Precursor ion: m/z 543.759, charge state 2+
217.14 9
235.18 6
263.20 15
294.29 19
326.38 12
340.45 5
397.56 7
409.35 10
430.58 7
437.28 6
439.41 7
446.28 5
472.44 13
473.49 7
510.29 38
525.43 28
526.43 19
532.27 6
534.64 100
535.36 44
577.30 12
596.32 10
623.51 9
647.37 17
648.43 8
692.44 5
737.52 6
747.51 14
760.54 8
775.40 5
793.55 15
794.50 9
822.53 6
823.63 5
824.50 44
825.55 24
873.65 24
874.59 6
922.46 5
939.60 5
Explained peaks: [(294.29, "y2"), (409.35, "y3"), (510.29, "y4"), (623.51, "y5"), (737.52, "y6"), (824.50, "y7"), (939.60, "y8"), (263.20, "b2"), (577.30, "b5"), (793.55, "b7"), (446.28, "b4-H2O"), (775.40, "b7-H2O"), (235.18, "a2"), (534.64, "parent-H2O^2"), (794.50, "b7 M+1"), (825.55, "y7 M+1")]
Plausible peptides:
1. FDSNITDFK - 99%
PTMs: none | Chemical formula: C49H71N11O17 | Matched intensity: 54% | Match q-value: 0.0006 | Precursor neutral mass: 1085.503 Da | Order not shown by the fragments: F8-K9

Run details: The study's record names Bathymodiolus thermophilus and Bathymodiolus azoricus. Experimental condition: material: gill tissue. Protease used: trypsin. Low-resolution MS/MS; allow 0.5 m/z on fragment masses.